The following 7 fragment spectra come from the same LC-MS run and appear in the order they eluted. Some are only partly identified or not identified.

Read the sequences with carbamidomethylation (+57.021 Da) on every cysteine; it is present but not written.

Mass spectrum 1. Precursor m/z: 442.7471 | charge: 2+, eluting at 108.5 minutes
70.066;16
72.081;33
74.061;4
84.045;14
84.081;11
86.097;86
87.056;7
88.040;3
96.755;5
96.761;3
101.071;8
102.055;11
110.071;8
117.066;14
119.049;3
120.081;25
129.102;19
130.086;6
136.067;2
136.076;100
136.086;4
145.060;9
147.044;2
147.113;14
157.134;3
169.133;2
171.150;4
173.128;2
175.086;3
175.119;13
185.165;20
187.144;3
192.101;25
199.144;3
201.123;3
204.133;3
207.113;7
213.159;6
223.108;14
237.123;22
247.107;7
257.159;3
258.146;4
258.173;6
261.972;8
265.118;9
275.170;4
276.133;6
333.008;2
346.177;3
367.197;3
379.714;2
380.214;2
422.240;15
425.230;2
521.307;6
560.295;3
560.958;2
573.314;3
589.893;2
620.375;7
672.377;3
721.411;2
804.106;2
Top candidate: YTVVFQK (0.99)
Assignments:
70.066;16 (?)
72.081;33 (immonium V)
74.061;4 (immonium T)
84.045;14 (immonium Q-NH3)
84.081;11 (immonium K-NH3)
86.097;86 (?)
87.056;7 (?)
88.040;3 (?)
96.755;5 (?)
96.761;3 (?)
101.071;8 (immonium Q)
102.055;11 (?)
110.071;8 (?)
117.066;14 (?)
119.049;3 (?)
120.081;25 (immonium F)
129.102;19 (y1-H2O)
130.086;6 (y1-NH3)
136.067;2 (?)
136.076;100 (immonium Y)
136.086;4 (?)
145.060;9 (?)
147.044;2 (?)
147.113;14 (y1)
157.134;3 (?)
169.133;2 (?)
171.150;4 (int(VV-CO))
173.128;2 (int(TV-CO))
175.086;3 (?)
175.119;13 (?)
185.165;20 (?)
187.144;3 (?)
192.101;25 (?)
199.144;3 (int(VV))
201.123;3 (int(TV))
204.133;3 (?)
207.113;7 (?)
213.159;6 (?)
223.108;14 (?)
237.123;22 (a2)
247.107;7 (b2-H2O)
257.159;3 (y2-H2O)
258.146;4 (y2-NH3)
258.173;6 (?)
261.972;8 (?)
265.118;9 (b2)
275.170;4 (y2)
276.133;6 (int(FQ))
333.008;2 (?)
346.177;3 (b3-H2O)
367.197;3 (?)
379.714;2 (?)
380.214;2 (?)
422.240;15 (y3)
425.230;2 (?)
521.307;6 (y4)
560.295;3 (?)
560.958;2 (?)
573.314;3 (?)
589.893;2 (?)
620.375;7 (y5)
672.377;3 (?)
721.411;2 (y6)
804.106;2 (?)

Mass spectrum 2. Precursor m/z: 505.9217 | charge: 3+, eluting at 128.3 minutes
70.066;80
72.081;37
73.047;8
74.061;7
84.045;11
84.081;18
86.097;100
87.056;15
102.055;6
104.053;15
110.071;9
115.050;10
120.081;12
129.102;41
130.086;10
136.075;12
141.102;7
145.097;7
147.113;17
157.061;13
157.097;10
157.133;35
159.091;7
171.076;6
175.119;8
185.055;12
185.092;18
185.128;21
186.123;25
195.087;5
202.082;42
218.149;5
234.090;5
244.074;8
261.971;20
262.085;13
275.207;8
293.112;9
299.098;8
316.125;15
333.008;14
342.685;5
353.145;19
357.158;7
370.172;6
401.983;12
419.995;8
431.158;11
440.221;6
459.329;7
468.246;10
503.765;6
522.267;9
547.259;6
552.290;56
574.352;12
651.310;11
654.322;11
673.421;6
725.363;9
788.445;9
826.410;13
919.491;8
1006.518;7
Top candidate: RQDFVADPTDVPR (0.50)
Assignments:
70.066;80 (immonium P)
72.081;37 (immonium V)
73.047;8 (?)
74.061;7 (immonium T)
84.045;11 (immonium Q-NH3)
84.081;18 (?)
86.097;100 (?)
87.056;15 (?)
102.055;6 (?)
104.053;15 (?)
110.071;9 (?)
115.050;10 (?)
120.081;12 (immonium F)
129.102;41 (?)
130.086;10 (?)
136.075;12 (?)
141.102;7 (?)
145.097;7 (?)
147.113;17 (?)
157.061;13 (?)
157.097;10 (?)
157.133;35 (?)
159.091;7 (?)
171.076;6 (?)
175.119;8 (y1)
185.055;12 (?)
185.092;18 (?)
185.128;21 (?)
186.123;25 (y3^2+)
195.087;5 (?)
202.082;42 (?)
218.149;5 (?)
234.090;5 (?)
244.074;8 (?)
261.971;20 (?)
262.085;13 (?)
275.207;8 (?)
293.112;9 (?)
299.098;8 (?)
316.125;15 (?)
333.008;14 (?)
342.685;5 (y6^2+)
353.145;19 (?)
357.158;7 (?)
370.172;6 (?)
401.983;12 (?)
419.995;8 (?)
431.158;11 (?)
440.221;6 (?)
459.329;7 (?)
468.246;10 (?)
503.765;6 (?)
522.267;9 (?)
547.259;6 (b4)
552.290;56 (?)
574.352;12 (?)
651.310;11 (?)
654.322;11 (?)
673.421;6 (?)
725.363;9 (?)
788.445;9 (?)
826.410;13 (?)
919.491;8 (?)
1006.518;7 (?)
Likely interfering peptide: SNNVPSMDVDALKK [z=3] - y1 147.113, b2 202.082, y2 275.207, b3 316.125, y4 459.329, y5 574.352, y6 673.421, y8 919.491, y9 1006.518

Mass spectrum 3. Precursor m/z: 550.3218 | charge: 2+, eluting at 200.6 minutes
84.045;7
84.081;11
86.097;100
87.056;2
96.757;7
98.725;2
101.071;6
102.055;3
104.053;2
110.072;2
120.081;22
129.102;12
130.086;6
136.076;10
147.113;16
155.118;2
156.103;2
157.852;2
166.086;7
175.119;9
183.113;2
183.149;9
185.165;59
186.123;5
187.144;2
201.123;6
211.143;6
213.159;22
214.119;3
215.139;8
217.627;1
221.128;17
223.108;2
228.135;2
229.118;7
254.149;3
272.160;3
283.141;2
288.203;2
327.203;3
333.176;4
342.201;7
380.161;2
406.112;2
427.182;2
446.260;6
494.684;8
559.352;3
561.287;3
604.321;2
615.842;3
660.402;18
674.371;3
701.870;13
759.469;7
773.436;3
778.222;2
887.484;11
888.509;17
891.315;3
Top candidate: VLNVIDLGEK (0.99)
Assignments:
84.045;7 (immonium E-H2O)
84.081;11 (immonium K-NH3)
86.097;100 (immonium L/I)
87.056;2 (immonium N)
96.757;7 (?)
98.725;2 (?)
101.071;6 (?)
102.055;3 (immonium E)
104.053;2 (?)
110.072;2 (?)
120.081;22 (?)
129.102;12 (y1-H2O)
130.086;6 (y1-NH3)
136.076;10 (?)
147.113;16 (y1)
155.118;2 (?)
156.103;2 (?)
157.852;2 (?)
166.086;7 (?)
175.119;9 (?)
183.113;2 (?)
183.149;9 (?)
185.165;59 (a2)
186.123;5 (int(NV-CO))
187.144;2 (?)
201.123;6 (int(ID-CO))
211.143;6 (?)
213.159;22 (b2)
214.119;3 (int(NV))
215.139;8 (?)
217.627;1 (?)
221.128;17 (?)
223.108;2 (?)
228.135;2 (int(LN))
229.118;7 (int(ID))
254.149;3 (?)
272.160;3 (?)
283.141;2 (?)
288.203;2 (?)
327.203;3 (b3)
333.176;4 (y3)
342.201;7 (?)
380.161;2 (?)
406.112;2 (?)
427.182;2 (?)
446.260;6 (y4)
494.684;8 (?)
559.352;3 (?)
561.287;3 (y5)
604.321;2 (?)
615.842;3 (?)
660.402;18 (?)
674.371;3 (y6)
701.870;13 (?)
759.469;7 (?)
773.436;3 (y7)
778.222;2 (?)
887.484;11 (y8)
888.509;17 (?)
891.315;3 (?)
Likely interfering peptide: IVEVTSALLR [z=2] - y1 175.119, y2 288.203, b3 342.201, y5 559.352, y6 660.402, y7 759.469, y8 888.509

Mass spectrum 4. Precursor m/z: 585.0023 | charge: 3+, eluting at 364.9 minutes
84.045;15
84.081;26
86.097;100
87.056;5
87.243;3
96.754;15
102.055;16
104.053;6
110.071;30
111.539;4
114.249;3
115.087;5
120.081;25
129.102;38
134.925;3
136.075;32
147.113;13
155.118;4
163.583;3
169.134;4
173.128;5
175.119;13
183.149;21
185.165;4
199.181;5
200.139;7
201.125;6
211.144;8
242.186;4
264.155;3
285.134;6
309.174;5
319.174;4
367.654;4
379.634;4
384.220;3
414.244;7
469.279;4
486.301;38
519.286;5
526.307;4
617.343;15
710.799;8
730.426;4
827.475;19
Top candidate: LKEAELLEPLMPTIR (0.90)
Assignments:
84.045;15 (immonium E-H2O)
84.081;26 (immonium K-NH3)
86.097;100 (immonium L/I)
87.056;5 (?)
87.243;3 (?)
96.754;15 (?)
102.055;16 (immonium E)
104.053;6 (immonium M)
110.071;30 (?)
111.539;4 (?)
114.249;3 (?)
115.087;5 (?)
120.081;25 (?)
129.102;38 (?)
134.925;3 (?)
136.075;32 (?)
147.113;13 (?)
155.118;4 (?)
163.583;3 (?)
169.134;4 (?)
173.128;5 (?)
175.119;13 (y1)
183.149;21 (?)
185.165;4 (?)
199.181;5 (?)
200.139;7 (?)
201.125;6 (?)
211.144;8 (?)
242.186;4 (b2)
264.155;3 (?)
285.134;6 (?)
309.174;5 (y5^2+)
319.174;4 (?)
367.654;4 (?)
379.634;4 (?)
384.220;3 (?)
414.244;7 (y7^2+)
469.279;4 (y4-NH3)
486.301;38 (y4)
519.286;5 (?)
526.307;4 (y9-H2O^2+)
617.343;15 (y5)
710.799;8 (?)
730.426;4 (y6)
827.475;19 (y7)

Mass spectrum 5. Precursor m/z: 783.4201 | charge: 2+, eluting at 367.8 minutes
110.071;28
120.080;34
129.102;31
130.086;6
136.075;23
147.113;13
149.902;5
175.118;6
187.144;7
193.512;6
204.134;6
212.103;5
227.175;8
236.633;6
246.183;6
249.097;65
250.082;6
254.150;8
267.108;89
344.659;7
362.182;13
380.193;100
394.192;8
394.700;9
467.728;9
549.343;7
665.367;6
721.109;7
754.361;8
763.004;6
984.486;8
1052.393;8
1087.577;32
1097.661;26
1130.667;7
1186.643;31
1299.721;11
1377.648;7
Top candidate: EHIVGWLEQEVVK (0.90)
Assignments:
110.071;28 (immonium H)
120.080;34 (?)
129.102;31 (y1-H2O)
130.086;6 (y1-NH3)
136.075;23 (?)
147.113;13 (y1)
149.902;5 (?)
175.118;6 (?)
187.144;7 (?)
193.512;6 (?)
204.134;6 (?)
212.103;5 (?)
227.175;8 (?)
236.633;6 (?)
246.183;6 (y2)
249.097;65 (b2-H2O)
250.082;6 (?)
254.150;8 (?)
267.108;89 (b2)
344.659;7 (?)
362.182;13 (b3-H2O)
380.193;100 (b3)
394.192;8 (?)
394.700;9 (?)
467.728;9 (?)
549.343;7 (?)
665.367;6 (?)
721.109;7 (?)
754.361;8 (?)
763.004;6 (?)
984.486;8 (?)
1052.393;8 (?)
1087.577;32 (y9)
1097.661;26 (?)
1130.667;7 (?)
1186.643;31 (y10)
1299.721;11 (y11)
1377.648;7 (?)

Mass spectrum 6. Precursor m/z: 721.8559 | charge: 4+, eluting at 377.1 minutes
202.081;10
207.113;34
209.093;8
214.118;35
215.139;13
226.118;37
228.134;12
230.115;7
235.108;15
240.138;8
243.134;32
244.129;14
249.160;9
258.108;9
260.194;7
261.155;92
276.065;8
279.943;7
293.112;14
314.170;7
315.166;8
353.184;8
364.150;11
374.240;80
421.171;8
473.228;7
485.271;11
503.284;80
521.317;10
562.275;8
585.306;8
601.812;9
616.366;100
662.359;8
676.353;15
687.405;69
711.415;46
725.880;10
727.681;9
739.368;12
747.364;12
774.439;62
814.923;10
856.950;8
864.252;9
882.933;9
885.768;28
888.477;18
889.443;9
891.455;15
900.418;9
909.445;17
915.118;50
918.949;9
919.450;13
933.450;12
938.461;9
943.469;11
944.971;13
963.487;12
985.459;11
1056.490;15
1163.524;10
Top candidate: AAAYEQLKEFDKVVEDCNSALELNK (0.99)
Assignments:
202.081;10 (int(NS))
207.113;34 (int(AY-CO))
209.093;8 (?)
214.118;35 (b3)
215.139;13 (int(LE-CO))
226.118;37 (?)
228.134;12 (int(LN))
230.115;7 (int(EQ-CO))
235.108;15 (int(AY))
240.138;8 (?)
243.134;32 (int(LE))
244.129;14 (y2-NH3)
249.160;9 (?)
258.108;9 (int(EQ))
260.194;7 (?)
261.155;92 (y2)
276.065;8 (int(DC))
279.943;7 (?)
293.112;14 (int(YE))
314.170;7 (int(ALE))
315.166;8 (?)
353.184;8 (?)
364.150;11 (int(AYE))
374.240;80 (y3)
421.171;8 (int(YEQ))
473.228;7 (?)
485.271;11 (y4-H2O)
503.284;80 (y4)
521.317;10 (?)
562.275;8 (?)
585.306;8 (?)
601.812;9 (?)
616.366;100 (y5)
662.359;8 (?)
676.353;15 (?)
687.405;69 (y6)
711.415;46 (?)
725.880;10 (?)
727.681;9 (?)
739.368;12 (?)
747.364;12 (b7)
774.439;62 (y7)
814.923;10 (?)
856.950;8 (?)
864.252;9 (?)
882.933;9 (?)
885.768;28 (?)
888.477;18 (y8)
889.443;9 (?)
891.455;15 (?)
900.418;9 (?)
909.445;17 (?)
915.118;50 (?)
918.949;9 (b16^2+)
919.450;13 (b16^2+ isotope)
933.450;12 (?)
938.461;9 (y24^3+)
943.469;11 (?)
944.971;13 (?)
963.487;12 (?)
985.459;11 (?)
1056.490;15 (?)
1163.524;10 (y10)

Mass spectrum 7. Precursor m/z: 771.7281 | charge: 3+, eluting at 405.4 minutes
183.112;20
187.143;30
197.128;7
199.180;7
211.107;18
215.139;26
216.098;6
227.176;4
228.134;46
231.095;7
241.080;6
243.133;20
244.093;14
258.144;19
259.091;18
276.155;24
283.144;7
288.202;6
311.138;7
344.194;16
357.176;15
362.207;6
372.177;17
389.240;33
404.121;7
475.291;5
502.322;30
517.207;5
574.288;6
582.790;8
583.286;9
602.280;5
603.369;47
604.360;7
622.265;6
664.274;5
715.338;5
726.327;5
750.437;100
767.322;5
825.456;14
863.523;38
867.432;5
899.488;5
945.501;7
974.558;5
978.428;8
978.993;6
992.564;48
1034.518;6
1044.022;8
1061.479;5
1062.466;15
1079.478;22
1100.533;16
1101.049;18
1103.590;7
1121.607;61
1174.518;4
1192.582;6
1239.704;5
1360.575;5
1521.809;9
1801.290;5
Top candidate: INECFKGETIEEIFTLLEK (0.99)
Assignments:
183.112;20 (?)
187.143;30 (int(TI-CO))
197.128;7 (int(TI-H2O))
199.180;7 (int(LL-CO))
211.107;18 (b2-NH3)
215.139;26 (int(TI))
216.098;6 (int(NE-CO))
227.176;4 (int(LL))
228.134;46 (b2)
231.095;7 (int(ET))
241.080;6 (int(EE-H2O))
243.133;20 (int(IE))
244.093;14 (int(NE))
258.144;19 (y2-H2O)
259.091;18 (int(EE))
276.155;24 (y2)
283.144;7 (?)
288.202;6 (?)
311.138;7 (?)
344.194;16 (int(IFT-H2O))
357.176;15 (b3)
362.207;6 (int(IFT))
372.177;17 (int(IEE))
389.240;33 (y3)
404.121;7 (int(NEC))
475.291;5 (int(IFTL))
502.322;30 (y4)
517.207;5 (b4)
574.288;6 (?)
582.790;8 (?)
583.286;9 (?)
602.280;5 (?)
603.369;47 (y5)
604.360;7 (?)
622.265;6 (?)
664.274;5 (b5)
715.338;5 (?)
726.327;5 (?)
750.437;100 (y6)
767.322;5 (?)
825.456;14 (y14^2+)
863.523;38 (y7)
867.432;5 (?)
899.488;5 (?)
945.501;7 (?)
974.558;5 (y8-H2O)
978.428;8 (b8)
978.993;6 (y16^2+)
992.564;48 (y8)
1034.518;6 (y17-H2O^2+)
1044.022;8 (?)
1061.479;5 (b9-H2O)
1062.466;15 (b9-NH3)
1079.478;22 (b9)
1100.533;16 (y18^2+)
1101.049;18 (?)
1103.590;7 (y9-H2O)
1121.607;61 (y9)
1174.518;4 (?)
1192.582;6 (?)
1239.704;5 (?)
1360.575;5 (?)
1521.809;9 (y13)
1801.290;5 (?)

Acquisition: Sampled organism(s): Trichoplax sp. H2. Conditions of this sample: material: whole animals. The enzyme used for digestion was trypsin. Instrument = Q Exactive; fragmentation = HCD.